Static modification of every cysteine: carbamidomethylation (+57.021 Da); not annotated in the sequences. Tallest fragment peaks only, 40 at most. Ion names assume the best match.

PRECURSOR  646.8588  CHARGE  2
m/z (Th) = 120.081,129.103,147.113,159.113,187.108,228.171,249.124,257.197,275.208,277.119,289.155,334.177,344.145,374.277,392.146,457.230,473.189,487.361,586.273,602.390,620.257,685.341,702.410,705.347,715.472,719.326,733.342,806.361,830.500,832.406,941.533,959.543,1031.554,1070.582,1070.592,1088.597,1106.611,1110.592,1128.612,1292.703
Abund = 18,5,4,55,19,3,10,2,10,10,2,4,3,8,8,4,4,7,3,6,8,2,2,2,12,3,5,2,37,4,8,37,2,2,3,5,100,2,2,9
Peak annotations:
| m/z | ion |
|---|---|
| 147.113 | y(1) +K |
| 275.208 | y(2) +K |
| 374.277 | y(3) +V |
| 487.361 | y(4) +I |
| 602.390 | y(5) +D |
| 715.472 | y(6) +L |
| 830.500 | y(7) +D |
| 959.543 | y(8) +E |
| 1106.611 | y(9) +F |
| 187.108 | b(2) +SV |
| 334.177 | b(3) +F |
| 806.361 | b(7) |
| 129.103 | y(1)-H2O |
| 257.197 | y(2)-H2O |
| 941.533 | y(8)-H2O |
| 1088.597 | y(9)-H2O |
| 159.113 | a(2) |
| 228.171 | VK internal |
| 249.124 | FE-CO internal |
| 277.119 | FE internal |
| 344.145 | DLD internal |
| 392.146 | FED internal |
| 457.230 | DLDI internal |
| 473.189 | EDLD internal |
| 120.081 | Imm-F |
Best candidate: SVFEDLDIVKK, probability 99%
PTMs: none
Calculated monoisotopic mass: 1291.7024 Da
Precursor mass error: +0.5 ppm
Matched intensity: 88%
Cleavages seen: 9 of 10
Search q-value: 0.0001
From protein: Putative rRNA methyltransferase (LOC113506023, A0A7E5WV27)
Organism: Trichoplusia ni
Observed mass: 1291.703 Da
Stretches of unproven order: S1-V2

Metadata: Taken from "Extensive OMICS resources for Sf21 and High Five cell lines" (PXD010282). Species listed for the study: Spodoptera frugiperda and Trichoplusia ni. Conditions of this sample: strain: High Five; material: cells; extract: tryptic peptides, high pH reversed-phase prefractionated; method: MaxQuant Andromeda peak list, HCD FTMS. The protease used was trypsin. Fragment m/z values are singly charged equivalents where a charge could be assigned, and as recorded otherwise.